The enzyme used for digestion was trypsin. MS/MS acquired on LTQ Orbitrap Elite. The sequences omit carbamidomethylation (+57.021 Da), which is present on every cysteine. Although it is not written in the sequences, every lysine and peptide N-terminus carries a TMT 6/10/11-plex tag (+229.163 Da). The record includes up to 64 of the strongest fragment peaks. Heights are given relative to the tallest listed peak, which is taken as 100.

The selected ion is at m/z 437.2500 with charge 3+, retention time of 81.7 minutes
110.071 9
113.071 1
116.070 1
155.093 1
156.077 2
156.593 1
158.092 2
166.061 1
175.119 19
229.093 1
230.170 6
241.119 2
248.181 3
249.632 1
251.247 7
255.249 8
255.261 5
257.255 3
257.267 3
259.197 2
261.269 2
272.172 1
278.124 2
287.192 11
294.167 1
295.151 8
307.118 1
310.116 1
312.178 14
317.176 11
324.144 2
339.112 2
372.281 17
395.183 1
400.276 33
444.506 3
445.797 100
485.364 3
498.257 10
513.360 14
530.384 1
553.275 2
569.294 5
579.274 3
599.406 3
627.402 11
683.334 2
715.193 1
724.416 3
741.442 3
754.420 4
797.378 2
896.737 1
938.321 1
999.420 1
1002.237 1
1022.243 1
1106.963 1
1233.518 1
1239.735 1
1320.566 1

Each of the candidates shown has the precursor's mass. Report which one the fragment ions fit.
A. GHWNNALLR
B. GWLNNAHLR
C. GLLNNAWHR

Best fit: C

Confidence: very high
Assignments: 175.119 is y1, 312.178 is y2, 156.593 is y2^2, 498.257 is y3, 249.632 is y3^2, 569.294 is y4, 683.334 is y5, 797.378 is y6, 287.192 is b1, 400.276 is b2, 513.360 is b3, 627.402 is b4, 741.442 is b5, 158.092 is y1-NH3, 294.167 is y2-H2O, 295.151 is y2-NH3, 241.119 is y3-NH3^2, 724.416 is b5-NH3, 259.197 is a1, 372.281 is a2, 485.364 is a3, 599.406 is a4, 229.093 is int(NN), 324.144 is int(WH), 395.183 is int(AWH), 110.071 is imm(H), 230.170 is cleaved tag